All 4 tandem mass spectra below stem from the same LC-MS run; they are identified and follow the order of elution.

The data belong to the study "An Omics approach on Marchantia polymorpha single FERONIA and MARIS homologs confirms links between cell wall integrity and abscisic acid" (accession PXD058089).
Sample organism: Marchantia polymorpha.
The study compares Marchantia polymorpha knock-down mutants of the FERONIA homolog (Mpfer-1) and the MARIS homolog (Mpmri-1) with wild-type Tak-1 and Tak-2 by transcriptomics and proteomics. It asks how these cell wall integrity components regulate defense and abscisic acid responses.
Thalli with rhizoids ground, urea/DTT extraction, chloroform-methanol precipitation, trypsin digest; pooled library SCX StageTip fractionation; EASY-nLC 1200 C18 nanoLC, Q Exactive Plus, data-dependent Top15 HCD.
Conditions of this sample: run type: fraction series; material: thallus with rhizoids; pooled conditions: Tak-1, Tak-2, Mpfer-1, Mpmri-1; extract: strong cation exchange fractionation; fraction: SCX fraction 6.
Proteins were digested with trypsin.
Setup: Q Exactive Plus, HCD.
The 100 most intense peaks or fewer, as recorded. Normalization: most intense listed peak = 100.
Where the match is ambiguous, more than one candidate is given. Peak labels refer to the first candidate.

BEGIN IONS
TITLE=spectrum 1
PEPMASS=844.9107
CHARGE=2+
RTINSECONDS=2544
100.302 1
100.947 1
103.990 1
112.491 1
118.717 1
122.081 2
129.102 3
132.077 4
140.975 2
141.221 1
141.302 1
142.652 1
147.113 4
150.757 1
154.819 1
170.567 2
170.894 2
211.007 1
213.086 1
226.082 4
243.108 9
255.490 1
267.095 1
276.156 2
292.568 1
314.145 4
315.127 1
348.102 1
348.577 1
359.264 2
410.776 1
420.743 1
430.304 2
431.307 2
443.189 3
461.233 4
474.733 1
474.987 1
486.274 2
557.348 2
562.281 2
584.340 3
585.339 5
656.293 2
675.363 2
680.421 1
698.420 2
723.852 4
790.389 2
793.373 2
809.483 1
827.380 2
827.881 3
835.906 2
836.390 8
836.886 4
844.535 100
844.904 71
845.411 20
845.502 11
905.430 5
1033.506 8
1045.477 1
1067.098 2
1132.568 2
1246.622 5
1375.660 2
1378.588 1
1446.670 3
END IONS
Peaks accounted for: y1 = 147.113, y2 = 276.156, y5 = 461.233, y6 = 562.281, y7 = 675.363, y8 = 790.389, y9 = 905.430, y10 = 1033.506, y11 = 1132.568, y12 = 1246.622, y13 = 1375.660, y14++ = 723.852, b2 = 243.108, b3 = 314.145, b4 = 443.189, b6 = 656.293, y1-H2O = 129.102, b2-NH3 = 226.082, prec-H2O++ = 835.906, prec-NH3++ = 836.390, prec++ = 844.904, internal-AEN = 315.127, prec-NH3++ isotope = 836.886, prec++ isotope = 845.411
Proposed peptide: NQAENVKDDLTGGAEK
Estimated confidence: firm
Runners-up: none in contention
Theoretical neutral mass: 1687.8013 Da
Protein match: Uncharacterized protein (AXG93_1478s1070, A0A176VKW0)
Protein positions: 142-157
Protein's organism: Marchantia polymorpha

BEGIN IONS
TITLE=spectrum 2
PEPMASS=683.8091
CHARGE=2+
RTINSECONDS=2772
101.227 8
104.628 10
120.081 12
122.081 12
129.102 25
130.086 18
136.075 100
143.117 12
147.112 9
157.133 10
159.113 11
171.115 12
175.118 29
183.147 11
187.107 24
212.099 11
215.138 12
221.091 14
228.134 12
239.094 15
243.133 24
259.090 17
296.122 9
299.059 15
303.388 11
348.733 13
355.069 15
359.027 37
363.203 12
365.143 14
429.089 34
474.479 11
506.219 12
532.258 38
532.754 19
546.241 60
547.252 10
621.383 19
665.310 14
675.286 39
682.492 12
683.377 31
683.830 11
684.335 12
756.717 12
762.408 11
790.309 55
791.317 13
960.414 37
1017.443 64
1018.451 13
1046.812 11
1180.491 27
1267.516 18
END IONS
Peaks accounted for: y1 = 175.118, y4 = 546.241, y5 = 675.286, y6 = 790.309, y8 = 960.414, y9 = 1017.443, y10 = 1180.491, y11 = 1267.516, b2 = 187.107, a2 = 159.113, internal-PN = 212.099, internal-YG = 221.091, internal-GGL = 228.134, internal-SYGG = 365.143, Y immonium = 136.075, y6 isotope = 791.317, y9 isotope = 1018.451
Proposed peptide: VSYGGLDEPNC(+57.02)R
Estimated confidence: firm
Runners-up: none in contention
Theoretical neutral mass: 1365.5983 Da
Protein match: Aminotransferase class I/classII large domain-containing protein (AXG93_1508s1070, A0A176WCJ0)
Protein positions: 418-429
Protein's organism: Marchantia polymorpha

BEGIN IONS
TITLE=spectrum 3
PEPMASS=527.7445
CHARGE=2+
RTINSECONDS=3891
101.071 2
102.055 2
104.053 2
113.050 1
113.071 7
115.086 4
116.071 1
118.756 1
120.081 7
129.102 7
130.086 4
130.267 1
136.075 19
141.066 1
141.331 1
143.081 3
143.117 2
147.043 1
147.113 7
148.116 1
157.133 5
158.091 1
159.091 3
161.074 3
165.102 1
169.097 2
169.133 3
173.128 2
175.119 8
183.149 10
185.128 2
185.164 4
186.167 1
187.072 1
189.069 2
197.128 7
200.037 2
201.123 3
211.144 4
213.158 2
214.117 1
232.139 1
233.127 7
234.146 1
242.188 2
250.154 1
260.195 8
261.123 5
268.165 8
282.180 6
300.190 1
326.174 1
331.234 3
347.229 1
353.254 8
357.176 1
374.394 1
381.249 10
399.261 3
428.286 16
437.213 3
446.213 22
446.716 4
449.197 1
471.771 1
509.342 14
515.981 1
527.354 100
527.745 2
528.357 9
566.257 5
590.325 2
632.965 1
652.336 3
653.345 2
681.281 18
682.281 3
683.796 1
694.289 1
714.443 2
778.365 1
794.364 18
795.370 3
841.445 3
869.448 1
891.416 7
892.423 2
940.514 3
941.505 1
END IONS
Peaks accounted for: y1 = 175.119, y3 = 437.213, y4 = 566.257, y5 = 681.281, y6 = 794.364, y7 = 891.416, y7++ = 446.213, b2 = 261.123, y1-NH3 = 158.091, a2 = 233.127, prec++ = 527.745, E immonium = 102.055, F immonium = 120.081, Y immonium = 136.075, y7++ isotope = 446.716, y5 isotope = 682.281, y6 isotope = 795.370, y7 isotope = 892.423
Proposed peptide: YPLDEFDR
Estimated confidence: firm
Runners-up: none in contention
Theoretical neutral mass: 1053.4767 Da

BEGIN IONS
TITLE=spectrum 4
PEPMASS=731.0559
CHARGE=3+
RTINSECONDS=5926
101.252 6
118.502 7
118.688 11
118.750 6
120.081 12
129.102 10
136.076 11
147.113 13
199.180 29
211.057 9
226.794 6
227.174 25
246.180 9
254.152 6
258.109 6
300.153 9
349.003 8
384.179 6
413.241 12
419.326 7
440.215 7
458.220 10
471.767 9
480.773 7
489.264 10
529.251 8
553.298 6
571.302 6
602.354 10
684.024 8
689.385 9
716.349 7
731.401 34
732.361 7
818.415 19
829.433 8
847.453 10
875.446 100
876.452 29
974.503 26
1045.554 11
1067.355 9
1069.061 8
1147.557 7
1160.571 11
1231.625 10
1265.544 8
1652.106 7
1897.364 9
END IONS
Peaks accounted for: y1 = 147.113, y2 = 246.180, y4 = 489.264, y5 = 602.354, y7 = 818.415, y8 = 875.446, y9 = 974.503, y10 = 1045.554, y11 = 1160.571, y12 = 1231.625, b2 = 227.174, b6 = 689.385, b8 = 847.453, y1-H2O = 129.102, b8-H2O = 829.433, a2 = 199.180, internal-ADA = 258.109, internal-DAI = 300.153, Y immonium = 136.076, y8 isotope = 876.452
Proposed peptide: ILYDAIGTLADAVGSELNEVK
Estimated confidence: firm
Runners-up: none in contention
Theoretical neutral mass: 2190.1420 Da